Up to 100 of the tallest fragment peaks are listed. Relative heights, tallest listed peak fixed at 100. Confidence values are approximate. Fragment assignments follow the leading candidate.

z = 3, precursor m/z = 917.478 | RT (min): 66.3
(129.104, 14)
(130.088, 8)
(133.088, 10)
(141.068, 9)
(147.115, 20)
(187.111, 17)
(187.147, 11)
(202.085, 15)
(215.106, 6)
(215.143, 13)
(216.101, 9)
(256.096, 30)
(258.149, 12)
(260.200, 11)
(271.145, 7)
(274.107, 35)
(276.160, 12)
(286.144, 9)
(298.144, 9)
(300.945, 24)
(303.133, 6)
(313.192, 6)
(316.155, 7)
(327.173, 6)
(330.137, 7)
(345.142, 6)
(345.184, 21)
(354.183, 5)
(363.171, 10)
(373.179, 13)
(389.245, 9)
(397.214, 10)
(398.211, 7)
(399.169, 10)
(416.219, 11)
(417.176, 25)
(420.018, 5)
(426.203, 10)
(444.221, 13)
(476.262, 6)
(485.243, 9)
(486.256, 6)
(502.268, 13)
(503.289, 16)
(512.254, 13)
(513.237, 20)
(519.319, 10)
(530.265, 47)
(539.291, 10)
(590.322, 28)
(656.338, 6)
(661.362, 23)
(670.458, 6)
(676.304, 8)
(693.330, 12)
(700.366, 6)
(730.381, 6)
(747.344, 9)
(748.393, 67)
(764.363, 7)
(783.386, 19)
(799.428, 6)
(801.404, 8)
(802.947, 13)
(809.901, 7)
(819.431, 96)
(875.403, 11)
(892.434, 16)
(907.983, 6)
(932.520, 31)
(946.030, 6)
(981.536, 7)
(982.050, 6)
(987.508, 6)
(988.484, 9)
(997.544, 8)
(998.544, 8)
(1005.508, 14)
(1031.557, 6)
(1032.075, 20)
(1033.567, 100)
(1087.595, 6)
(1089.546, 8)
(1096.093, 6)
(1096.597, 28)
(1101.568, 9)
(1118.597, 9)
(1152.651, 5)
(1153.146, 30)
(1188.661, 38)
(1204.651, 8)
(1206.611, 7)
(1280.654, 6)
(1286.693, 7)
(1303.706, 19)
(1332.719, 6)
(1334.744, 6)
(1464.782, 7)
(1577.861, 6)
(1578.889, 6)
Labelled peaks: 147.115 (y1), 276.160 (y2), 389.245 (y3), 503.289 (y4), 590.322 (y5), 661.362 (y6), 748.393 (y7), 819.431 (y8), 932.520 (y9), 1033.567 (y10), 1303.706 (y13), 202.085 (b2), 303.133 (b3), 417.176 (b4), 530.265 (b5), 693.330 (b6), 764.363 (b7), 892.434 (b8), 1005.508 (b9), 1118.597 (b10), 129.104 (y1-H2O), 130.088 (y1-NH3), 258.149 (y2-H2O), 730.381 (y7-H2O), 399.169 (b4-H2O), 512.254 (b5-H2O), 513.237 (b5-NH3), 676.304 (b6-NH3), 747.344 (b7-NH3), 875.403 (b8-NH3), 987.508 (b9-H2O), 988.484 (b9-NH3), 1101.568 (b10-NH3), 502.268 (a5), 187.111 (int DV-CO), 187.147 (int TL-CO), 215.106 (int DV), 215.143 (int TL), 216.101 (int NT), 271.145 (int VNG), 313.192 (int AQL), 330.137 (int DDV), 363.171 (int YAQ)
Shortlist:
- SNTNIYAQLIDDVNGVTLASASNIEK, high, 99%
PTMs: none
Chemical formula: C117H192N32O44
Explained intensity: 57%
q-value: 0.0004
Source protein: Large ribosomal subunit protein uL18 (rplR, A0A1D2LJI8)
Protein positions: 36-61
Species: Brochothrix thermosphacta
Precursor neutral mass: 2749.412 Da

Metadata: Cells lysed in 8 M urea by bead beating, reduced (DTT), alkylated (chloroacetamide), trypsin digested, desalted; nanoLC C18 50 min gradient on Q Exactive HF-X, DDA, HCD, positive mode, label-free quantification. Sample conditions: material: bacterial cells; medium: meat simulation medium; time: exponential growth phase. Enzyme used for proteolysis: trypsin. Which instrument and fragmentation? Q Exactive HF-X and HCD.